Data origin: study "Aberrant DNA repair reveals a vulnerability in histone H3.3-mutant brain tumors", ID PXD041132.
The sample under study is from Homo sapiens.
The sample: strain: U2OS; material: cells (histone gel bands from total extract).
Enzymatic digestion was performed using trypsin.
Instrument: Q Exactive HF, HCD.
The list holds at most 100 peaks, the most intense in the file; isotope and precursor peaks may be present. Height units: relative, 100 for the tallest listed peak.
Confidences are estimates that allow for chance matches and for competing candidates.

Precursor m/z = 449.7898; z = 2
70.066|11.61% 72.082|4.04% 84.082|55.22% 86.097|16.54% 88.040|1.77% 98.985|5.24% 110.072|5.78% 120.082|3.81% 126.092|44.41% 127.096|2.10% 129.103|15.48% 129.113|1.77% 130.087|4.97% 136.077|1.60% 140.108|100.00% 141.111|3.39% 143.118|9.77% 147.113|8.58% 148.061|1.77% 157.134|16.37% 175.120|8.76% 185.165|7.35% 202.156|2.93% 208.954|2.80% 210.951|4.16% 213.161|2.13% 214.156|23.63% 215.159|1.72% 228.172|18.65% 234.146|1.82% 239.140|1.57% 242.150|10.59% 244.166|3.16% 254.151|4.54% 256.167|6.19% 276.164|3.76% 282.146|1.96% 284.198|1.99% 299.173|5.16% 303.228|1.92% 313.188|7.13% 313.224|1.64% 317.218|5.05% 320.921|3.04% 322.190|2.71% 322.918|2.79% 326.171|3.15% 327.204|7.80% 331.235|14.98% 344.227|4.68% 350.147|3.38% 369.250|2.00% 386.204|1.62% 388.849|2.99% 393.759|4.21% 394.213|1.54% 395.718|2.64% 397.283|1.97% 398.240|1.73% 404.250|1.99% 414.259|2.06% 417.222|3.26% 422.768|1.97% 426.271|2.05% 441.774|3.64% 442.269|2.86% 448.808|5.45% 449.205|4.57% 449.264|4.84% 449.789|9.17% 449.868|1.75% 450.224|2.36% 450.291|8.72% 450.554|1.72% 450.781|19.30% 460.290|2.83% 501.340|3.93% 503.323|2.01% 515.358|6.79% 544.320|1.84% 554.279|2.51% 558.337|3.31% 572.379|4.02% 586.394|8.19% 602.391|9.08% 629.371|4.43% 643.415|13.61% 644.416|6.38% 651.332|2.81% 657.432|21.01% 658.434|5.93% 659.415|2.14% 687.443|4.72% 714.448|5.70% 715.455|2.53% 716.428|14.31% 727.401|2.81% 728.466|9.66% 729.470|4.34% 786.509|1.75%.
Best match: AGIAAK[+56.0262]LAK (90%)
Modified residues: propionylation on K6
Chemical formula: C41H75N11O11
Error: +0.3 ppm
Backbone bonds with an ion: 5 of 8
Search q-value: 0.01
Protein match: Calpain-2 catalytic subunit (CAPN2, P17655)
Precursor neutral mass: 897.565 Da
Residues the ladder does not order: A1-I3, L7-A8
Fragment matches: Imm-K-NH3 84.082 | Imm-L/I 86.097 | y1-H2O 129.103 | y1-NH3 130.087 | y1 147.113 | a3 214.156 | a3 isotope 215.159 | b3 242.150 | b6-NH3++ 276.164 | b4 313.188 | y3-H2O 313.224 | y3 331.235 | precursor++ 449.789 | precursor++ isotope 450.291 | y4 515.358 | y5 586.394 | y6 657.432 | y6 isotope 658.434